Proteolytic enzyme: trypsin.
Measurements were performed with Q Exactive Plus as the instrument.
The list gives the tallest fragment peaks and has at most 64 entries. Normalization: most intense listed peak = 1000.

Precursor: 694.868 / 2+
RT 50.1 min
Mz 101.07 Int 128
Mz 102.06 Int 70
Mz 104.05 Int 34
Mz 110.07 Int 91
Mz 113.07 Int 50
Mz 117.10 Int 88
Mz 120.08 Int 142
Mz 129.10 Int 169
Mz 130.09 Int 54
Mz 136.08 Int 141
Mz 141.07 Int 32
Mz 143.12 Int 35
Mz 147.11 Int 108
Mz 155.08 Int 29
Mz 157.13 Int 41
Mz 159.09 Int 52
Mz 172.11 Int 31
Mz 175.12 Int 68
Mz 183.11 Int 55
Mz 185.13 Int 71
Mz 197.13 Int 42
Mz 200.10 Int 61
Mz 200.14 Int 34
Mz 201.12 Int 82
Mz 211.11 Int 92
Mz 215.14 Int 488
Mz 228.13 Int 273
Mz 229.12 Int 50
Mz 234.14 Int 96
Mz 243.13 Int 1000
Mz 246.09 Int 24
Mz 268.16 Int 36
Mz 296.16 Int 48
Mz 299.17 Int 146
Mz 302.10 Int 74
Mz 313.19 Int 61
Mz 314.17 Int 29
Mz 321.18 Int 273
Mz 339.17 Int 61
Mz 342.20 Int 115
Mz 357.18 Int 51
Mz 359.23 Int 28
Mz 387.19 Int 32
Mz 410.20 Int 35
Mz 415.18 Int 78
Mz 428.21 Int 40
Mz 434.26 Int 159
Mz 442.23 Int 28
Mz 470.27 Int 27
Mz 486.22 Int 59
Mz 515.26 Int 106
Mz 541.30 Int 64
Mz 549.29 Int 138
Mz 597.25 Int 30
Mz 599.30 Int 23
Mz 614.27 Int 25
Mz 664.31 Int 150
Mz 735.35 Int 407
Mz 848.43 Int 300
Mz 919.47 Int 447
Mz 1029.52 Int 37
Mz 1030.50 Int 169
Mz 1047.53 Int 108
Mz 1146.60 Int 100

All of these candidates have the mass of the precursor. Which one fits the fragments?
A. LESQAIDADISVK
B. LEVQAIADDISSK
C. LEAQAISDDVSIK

Choose B, LEVQAIADDISSK. b and y ions matched to peaks: 3 for A, 14 for B and 5 for C.

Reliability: 0.99
Peak assignments:
m/z 147.11: y1
m/z 234.14: y2
m/z 321.18: y3
m/z 434.26: y4
m/z 549.29: y5
m/z 664.31: y6
m/z 735.35: y7
m/z 848.43: y8
m/z 919.47: y9
m/z 1047.53: y10
m/z 1146.60: y11
m/z 243.13: b2
m/z 342.20: b3
m/z 541.30: b5
m/z 129.10: y1-H2O
m/z 130.09: y1-NH3
m/z 1029.52: y10-H2O
m/z 1030.50: y10-NH3
m/z 515.26: y10-H2O++
m/z 215.14: a2
m/z 157.13: int AI-CO
m/z 172.11: int QA-CO
m/z 183.11: int IS-H2O
m/z 185.13: int AI
m/z 200.10: int QA
m/z 200.14: int VQ-CO
m/z 201.12: int IS
m/z 211.11: int EV-H2O
m/z 228.13: int VQ
m/z 229.12: int EV
m/z 299.17: int VQA
m/z 302.10: int ADD
m/z 313.19: int QAI
m/z 339.17: int EVQ-H2O
m/z 357.18: int EVQ
m/z 415.18: int IADD
m/z 428.21: int EVQA
m/z 101.07: imm Q
m/z 102.06: imm E